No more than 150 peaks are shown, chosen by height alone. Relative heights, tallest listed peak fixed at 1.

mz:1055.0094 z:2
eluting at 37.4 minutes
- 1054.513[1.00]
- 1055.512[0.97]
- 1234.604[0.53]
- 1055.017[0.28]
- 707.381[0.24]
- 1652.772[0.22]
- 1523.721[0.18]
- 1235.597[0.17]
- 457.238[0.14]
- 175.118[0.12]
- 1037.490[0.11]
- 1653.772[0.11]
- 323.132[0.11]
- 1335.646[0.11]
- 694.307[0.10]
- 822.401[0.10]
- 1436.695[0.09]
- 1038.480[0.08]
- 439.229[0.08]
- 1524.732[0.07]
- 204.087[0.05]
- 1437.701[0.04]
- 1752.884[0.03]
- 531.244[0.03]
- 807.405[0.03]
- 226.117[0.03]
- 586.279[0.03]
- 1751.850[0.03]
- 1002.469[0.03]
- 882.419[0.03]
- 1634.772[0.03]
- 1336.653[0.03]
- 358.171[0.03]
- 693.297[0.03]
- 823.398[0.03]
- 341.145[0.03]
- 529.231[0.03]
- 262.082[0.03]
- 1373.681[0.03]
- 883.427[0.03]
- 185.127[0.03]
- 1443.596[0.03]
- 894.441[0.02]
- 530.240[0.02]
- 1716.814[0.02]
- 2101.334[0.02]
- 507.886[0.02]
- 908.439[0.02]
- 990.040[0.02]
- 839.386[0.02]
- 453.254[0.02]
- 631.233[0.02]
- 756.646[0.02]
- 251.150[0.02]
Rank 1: DNKVESTTPVTDDVGTFQR
ID confidence: 99%
Formula: C88H141N25O35
Share of listed intensity explained: 44%
Backbone bonds with an ion: 10 of 18
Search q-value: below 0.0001
From protein: RPN13 DEUBAD domain-containing protein (PTTT1_LOCUS34439, A0A8J9SR81)
Protein positions: 79-97
Taxon: Phaeodactylum tricornutum
Ion assignments:
m/z 175.12: y1
m/z 341.15: b3-NH3
m/z 358.17: b3
m/z 439.23: b4-H2O
m/z 457.24: b4
m/z 586.28: b5
m/z 693.30: b13-NH3++
m/z 707.38: y6
m/z 822.40: y7
m/z 823.40: y7 isotope
m/z 1038.48: y9
m/z 1234.60: y11
m/z 1235.60: y11 isotope
m/z 1335.65: y12
m/z 1336.65: y12 isotope
m/z 1436.70: y13
m/z 1437.70: y13 isotope
m/z 1523.72: y14
m/z 1524.73: y14 isotope
m/z 1634.77: y15-H2O
m/z 1652.77: y15
m/z 1653.77: y15 isotope
m/z 1751.85: y16

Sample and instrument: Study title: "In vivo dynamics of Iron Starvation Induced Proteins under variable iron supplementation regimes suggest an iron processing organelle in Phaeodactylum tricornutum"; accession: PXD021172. The sample derives from Phaeodactylum tricornutum. The sample: material: cells. For digestion, trypsin was used. Spectra from Q Exactive Plus.